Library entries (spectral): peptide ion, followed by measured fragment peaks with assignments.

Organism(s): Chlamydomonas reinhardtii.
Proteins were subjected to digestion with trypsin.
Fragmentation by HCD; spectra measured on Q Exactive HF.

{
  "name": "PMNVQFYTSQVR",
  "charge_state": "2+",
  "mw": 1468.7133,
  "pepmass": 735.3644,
  "mz_values": [100.051, 101.072, 104.053, 110.072, 114.280, 114.391, 120.081, 129.102, 136.076, 137.959, 147.101, 147.113, 153.102, 169.097, 175.119, 186.124, 201.106, 214.119, 224.336, 228.134, 229.066, 229.101, 246.091, 263.103, 274.186, 276.134, 315.149, 342.177, 343.101, 343.143, 343.186, 397.190, 402.244, 414.217, 415.215, 425.186, 442.212, 459.238, 472.249, 481.254, 489.280, 505.755, 509.250, 553.242, 570.269, 590.327, 718.334, 753.388, 797.365, 900.458, 1010.490, 1011.489, 1028.516, 1028.735, 1029.320, 1038.491, 1047.515, 1127.585, 1224.596, 1241.628, 1252.574, 1372.664, 1373.649, 1383.626],
  "intensity_values": [35, 47, 81, 88, 33, 27, 42, 28, 76, 29, 134, 34, 619, 41, 245, 207, 736, 99, 30, 60, 25, 529, 158, 44, 49, 29, 42, 66, 25, 999, 27, 31, 34, 300, 49, 25, 233, 72, 25, 42, 105, 35, 52, 41, 64, 200, 25, 398, 29, 619, 52, 170, 714, 37, 24, 53, 29, 266, 44, 514, 35, 98, 62, 100],
  "assignment": ["", "immonium Q", "immonium M", "", "", "", "immonium F", "", "immonium Y", "", "", "", "", "", "y1", "int. NV-CO", "a2", "int. NV", "", "int. VQ", "", "b2", "int. MN", "", "y2", "int. QF", "a3", "int. NVQ", "", "b3", "", "", "y3", "a4", "", "b4-NH3", "b4", "", "y4-NH3", "", "y4", "y8-H2O(2+)", "", "b5-NH3", "b5", "y5", "", "y6", "", "y7", "", "y8-NH3", "y8", "", "", "", "", "y9", "y10-NH3", "y10", "", "y11", "", ""]
}
Confidence in the match: 0.99

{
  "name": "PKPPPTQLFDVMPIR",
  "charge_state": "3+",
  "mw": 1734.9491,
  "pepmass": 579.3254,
  "mz_values": [110.072, 115.087, 120.081, 126.055, 129.102, 130.065, 136.076, 147.101, 157.134, 158.092, 159.092, 171.113, 173.128, 175.119, 185.129, 199.181, 201.123, 213.087, 214.098, 226.155, 284.171, 284.197, 289.162, 361.182, 366.178, 368.230, 372.224, 375.202, 376.194, 385.255, 415.145, 416.752, 430.748, 476.253, 479.261, 489.278, 504.283, 516.296, 521.268, 568.804, 581.380, 589.331, 592.345, 615.364, 625.345, 662.289, 705.430, 707.379, 708.368, 723.432, 730.391, 747.407, 761.357, 789.449, 846.467, 860.489, 861.457, 874.438, 877.460, 896.452, 959.552, 990.545, 1136.597, 1249.682],
  "intensity_values": [348, 86, 420, 116, 889, 120, 999, 95, 229, 155, 507, 115, 552, 406, 182, 121, 356, 147, 105, 395, 147, 162, 221, 105, 95, 182, 295, 93, 929, 345, 318, 124, 218, 92, 140, 350, 150, 271, 84, 486, 113, 193, 215, 405, 196, 146, 178, 172, 89, 106, 415, 93, 196, 94, 418, 159, 158, 101, 376, 120, 241, 143, 145, 119],
  "assignment": ["", "", "immonium F", "", "", "", "", "", "", "y1-NH3", "", "", "", "y1", "", "", "", "", "", "b2", "", "", "", "", "", "y3-NH3", "", "", "", "y3", "", "", "", "", "", "", "", "y4", "int. PPPTQ", "", "", "", "", "y5", "", "", "", "y12(2+)", "", "", "y6", "", "", "", "", "", "", "", "y7", "", "", "y8", "", ""]
}
Confidence in the match: 0.99

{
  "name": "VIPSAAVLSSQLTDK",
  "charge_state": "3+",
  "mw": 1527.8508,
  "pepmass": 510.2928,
  "mz_values": [101.071, 102.055, 104.053, 110.072, 120.081, 129.102, 130.065, 130.086, 132.081, 133.043, 136.076, 147.102, 147.113, 157.098, 159.092, 165.102, 167.081, 170.060, 175.119, 181.097, 183.113, 185.092, 185.165, 187.086, 197.129, 201.123, 213.159, 214.097, 215.139, 230.130, 238.119, 242.149, 243.134, 256.129, 258.124, 262.139, 272.174, 284.197, 327.166, 333.192, 363.188, 390.260, 395.226, 407.207, 426.234, 438.788, 461.202, 476.271, 518.803, 520.291, 539.320, 566.242, 586.367, 592.337, 648.334, 649.334, 687.414, 691.362, 696.476, 706.377, 762.418, 778.397, 876.557, 891.467],
  "intensity_values": [98, 68, 106, 72, 884, 151, 339, 92, 385, 83, 139, 137, 177, 86, 491, 84, 105, 180, 348, 89, 76, 126, 719, 681, 461, 99, 208, 132, 263, 500, 163, 69, 116, 167, 706, 84, 102, 75, 365, 140, 147, 113, 87, 131, 287, 234, 83, 105, 534, 297, 139, 98, 70, 631, 128, 549, 118, 88, 208, 257, 999, 271, 85, 121],
  "assignment": ["immonium Q", "", "", "", "", "y1-H2O", "", "y1-NH3", "", "", "", "", "y1", "", "", "", "", "", "", "", "", "", "a2", "", "", "", "b2", "", "", "y4-NH3(2+)", "", "", "", "", "", "y2", "", "", "", "", "y3", "", "", "", "", "", "", "y4", "", "", "b6", "", "", "", "", "", "", "y6", "", "", "", "y7", "", "y8"]
}
Confidence in the match: 0.99

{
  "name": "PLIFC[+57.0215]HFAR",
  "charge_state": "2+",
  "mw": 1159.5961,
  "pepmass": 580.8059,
  "mz_values": [102.056, 105.607, 110.072, 115.087, 120.081, 129.103, 131.118, 133.043, 136.076, 147.113, 155.082, 159.092, 167.056, 171.113, 173.093, 175.119, 183.077, 183.149, 183.166, 185.165, 199.108, 199.180, 201.087, 211.124, 211.144, 219.150, 225.098, 227.176, 233.165, 246.157, 247.145, 261.159, 274.122, 274.187, 298.100, 312.121, 324.230, 345.661, 383.153, 393.225, 411.247, 419.195, 445.168, 475.737, 513.259, 530.288, 532.285, 532.777, 540.290, 627.273, 635.784, 673.294, 689.425, 690.313, 692.306, 746.374, 753.399, 833.401, 837.380, 867.439, 933.440, 950.466, 1063.548, 1110.518],
  "intensity_values": [82, 31, 64, 33, 329, 31, 48, 112, 99, 36, 86, 43, 39, 46, 64, 296, 57, 999, 49, 38, 29, 120, 53, 44, 881, 241, 33, 64, 109, 72, 162, 29, 32, 44, 38, 57, 75, 46, 29, 100, 70, 82, 66, 39, 33, 134, 34, 36, 100, 40, 44, 35, 45, 233, 31, 36, 51, 30, 625, 64, 36, 491, 140, 52],
  "assignment": ["", "", "immonium H", "", "immonium F", "", "", "immonium C(cam)", "", "", "", "", "", "", "", "y1", "", "a2", "", "", "", "int. LI-CO", "", "", "b2", "", "", "int. LI", "int. IF-CO", "y2", "", "int. IF", "", "", "", "", "b3", "y5(2+)", "", "y3", "", "y6(2+)", "int. FC[+57.0215]H", "y7(2+)", "y4-NH3", "y4", "y8(2+)", "", "", "", "", "y5-NH3", "", "y5", "", "", "", "", "y6", "", "y7-NH3", "y7", "y8", ""]
}
Confidence in the match: 0.99

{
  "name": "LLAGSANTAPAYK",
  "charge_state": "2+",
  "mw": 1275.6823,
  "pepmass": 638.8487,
  "mz_values": [101.072, 102.055, 110.071, 120.081, 129.066, 129.102, 130.086, 131.082, 136.076, 141.066, 147.101, 147.113, 155.082, 159.076, 171.113, 173.056, 173.092, 175.119, 185.128, 197.128, 199.181, 201.087, 201.124, 202.082, 216.097, 218.149, 227.176, 242.149, 244.093, 269.125, 291.096, 298.140, 308.124, 310.177, 311.171, 332.159, 336.119, 407.193, 431.700, 478.267, 506.228, 549.302, 573.275, 650.310, 659.418, 672.339, 715.353, 763.392, 764.389, 771.413, 779.349, 828.423, 835.435, 842.449, 847.480, 862.390, 892.435, 941.517, 942.507, 950.452, 979.476, 1037.479, 1050.516, 1076.576],
  "intensity_values": [74, 71, 80, 54, 92, 140, 75, 88, 544, 77, 236, 118, 77, 137, 55, 53, 192, 150, 76, 61, 853, 117, 122, 55, 80, 85, 457, 135, 86, 111, 57, 55, 106, 130, 91, 151, 253, 61, 86, 999, 96, 84, 201, 114, 56, 289, 56, 65, 144, 264, 75, 70, 197, 470, 67, 239, 63, 94, 56, 102, 125, 79, 310, 57],
  "assignment": ["int. AG-CO", "", "", "", "int. AG", "y1-H2O", "y1-NH3", "int. SA-CO", "immonium Y", "int. SA-H2O", "", "y1", "int. TA-H2O", "int. SA", "", "", "int. TA", "", "int. LA", "", "a2", "", "", "", "int. NT", "", "b2", "int. LAG", "", "", "", "", "", "y2", "", "int. PAY", "", "", "", "y4", "", "y5", "", "", "", "", "", "", "y7", "", "", "", "y8", "", "", "", "", "", "", "", "y10", "", "y11", ""]
}
Confidence in the match: 0.99